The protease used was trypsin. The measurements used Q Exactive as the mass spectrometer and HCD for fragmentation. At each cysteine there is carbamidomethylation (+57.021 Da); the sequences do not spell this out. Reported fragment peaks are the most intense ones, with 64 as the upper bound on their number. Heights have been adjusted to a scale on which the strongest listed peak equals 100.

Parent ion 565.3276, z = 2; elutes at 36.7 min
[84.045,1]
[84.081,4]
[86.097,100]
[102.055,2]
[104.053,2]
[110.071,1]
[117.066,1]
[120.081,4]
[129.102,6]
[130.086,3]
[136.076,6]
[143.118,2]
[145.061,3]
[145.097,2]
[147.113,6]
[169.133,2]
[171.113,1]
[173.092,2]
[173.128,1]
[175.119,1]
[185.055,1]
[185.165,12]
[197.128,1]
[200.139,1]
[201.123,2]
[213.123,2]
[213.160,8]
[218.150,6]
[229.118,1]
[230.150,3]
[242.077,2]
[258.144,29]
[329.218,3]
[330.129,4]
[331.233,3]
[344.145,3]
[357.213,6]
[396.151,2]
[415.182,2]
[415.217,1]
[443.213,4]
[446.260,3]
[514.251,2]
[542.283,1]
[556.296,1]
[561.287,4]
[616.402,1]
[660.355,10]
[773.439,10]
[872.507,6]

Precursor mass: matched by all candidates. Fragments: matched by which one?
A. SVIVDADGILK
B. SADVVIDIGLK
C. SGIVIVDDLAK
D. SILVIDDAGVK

Answer: C
How many b and y ions match? 1 for A, 1 for B, 11 for C and 2 for D.

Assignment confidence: 0.99
Annotated peaks:
- y_1 +K, 147.113
- y_2 +A, 218.150
- y_3 +L, 331.233
- y_4 +D, 446.260
- y_5 +D, 561.287
- y_6 +V, 660.355
- y_7 +I, 773.439
- y_8 +V, 872.507
- b_2 +SG, 145.061
- b_3 +I, 258.144
- b_4 +V, 357.213
- y_1-H2O, 129.102
- y_1-NH3, 130.086
- y_2-H2O, 200.139
- y_2-NH3, 201.123
- a_2, 117.066
- a_3, 230.150
- a_4, 329.218
- internal GI-CO, 143.118
- internal GI, 171.113
- internal IV-CO, 185.165
- internal IV, 213.160
- internal DL, 229.118
- internal VDD, 330.129
- internal DDL, 344.145
- internal DDLA, 415.182
- internal IVDD, 443.213
- imm(K-NH3), 84.081
- imm(L/I), 86.097